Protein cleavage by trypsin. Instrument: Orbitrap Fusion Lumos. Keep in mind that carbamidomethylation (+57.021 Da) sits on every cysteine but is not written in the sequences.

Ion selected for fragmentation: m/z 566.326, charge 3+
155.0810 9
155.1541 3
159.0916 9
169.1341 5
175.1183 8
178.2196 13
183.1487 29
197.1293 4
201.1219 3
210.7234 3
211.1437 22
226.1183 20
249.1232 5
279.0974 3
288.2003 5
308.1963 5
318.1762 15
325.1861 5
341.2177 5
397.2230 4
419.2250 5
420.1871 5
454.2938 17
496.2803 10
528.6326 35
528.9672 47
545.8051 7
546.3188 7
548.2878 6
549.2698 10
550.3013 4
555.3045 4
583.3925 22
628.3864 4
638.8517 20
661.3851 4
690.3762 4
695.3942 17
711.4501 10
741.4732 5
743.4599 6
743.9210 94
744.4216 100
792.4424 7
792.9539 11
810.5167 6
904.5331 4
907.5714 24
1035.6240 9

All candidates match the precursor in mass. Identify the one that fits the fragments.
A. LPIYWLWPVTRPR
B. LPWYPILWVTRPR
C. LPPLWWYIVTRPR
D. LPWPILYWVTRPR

C, which is LPPLWWYIVTRPR.

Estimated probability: 99%
Assignments:
ion	m/z
W immonium	159.0916
y1	175.1183
a2	183.1487
b2	211.1437
b3	308.1963
int. PLW	397.2230
y11(3+)	496.2803
y12(3+)	528.6326
y12(3+) isotope	528.9672
y8(2+)	545.8051
y5	628.3864
y9(2+)	638.8517
y10(2+)	695.3942
y6	741.4732
y11(2+)	743.9210
y11(2+) isotope	744.4216
y12(2+)	792.4424
y7	904.5331